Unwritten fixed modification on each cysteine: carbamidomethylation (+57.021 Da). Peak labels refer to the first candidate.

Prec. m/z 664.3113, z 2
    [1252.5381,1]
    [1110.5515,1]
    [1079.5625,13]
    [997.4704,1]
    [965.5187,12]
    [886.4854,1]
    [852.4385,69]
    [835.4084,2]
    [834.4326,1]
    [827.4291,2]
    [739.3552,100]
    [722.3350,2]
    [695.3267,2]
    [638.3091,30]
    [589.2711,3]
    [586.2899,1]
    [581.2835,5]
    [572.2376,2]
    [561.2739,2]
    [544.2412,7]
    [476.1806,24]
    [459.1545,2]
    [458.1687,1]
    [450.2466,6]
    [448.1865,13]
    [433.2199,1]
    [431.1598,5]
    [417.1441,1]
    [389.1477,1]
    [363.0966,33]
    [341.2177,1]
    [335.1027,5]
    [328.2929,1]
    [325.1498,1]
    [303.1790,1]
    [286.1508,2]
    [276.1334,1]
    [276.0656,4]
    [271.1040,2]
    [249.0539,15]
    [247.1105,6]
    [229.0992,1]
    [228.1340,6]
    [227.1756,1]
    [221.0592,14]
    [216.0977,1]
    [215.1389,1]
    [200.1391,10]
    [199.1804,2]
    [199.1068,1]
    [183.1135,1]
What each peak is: 303.18 -> y2+, 450.25 -> y3+, 581.28 -> y4+, 638.31 -> y5+, 739.36 -> y6+, 852.44 -> y7+, 965.52 -> y8+, 363.10 -> b3+, 476.18 -> b4+, 589.27 -> b5+, 286.15 -> y2-NH3+, 433.22 -> y3-NH3+, 722.34 -> y6-NH3+, 834.43 -> y7-H2O+, 835.41 -> y7-NH3+, 458.17 -> b4-H2O+, 459.15 -> b4-NH3+, 572.24 -> b5-NH3+, 335.10 -> a3+, 448.19 -> a4+, 561.27 -> a5+, 199.18 -> internal LI-CO, 215.14 -> internal IT, 227.18 -> internal LI, 276.07 -> internal CN(deam), 276.13 -> internal FQ, 389.15 -> internal CN(deam)L
Sequence: SCN(deam)LITGMFQR (0.99)
Theoretical neutral mass: 1326.6060 Da
Precursor error: +1.5 ppm
Bonds covered: 7 of 10
From protein: Elongation factor 1-gamma (EEF1G, P26641)
Residues: 338-348
Species: Homo sapiens
Neutral mass: 1326.608 Da

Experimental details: The biological source of the sample is Homo sapiens. Fragmentation by HCD.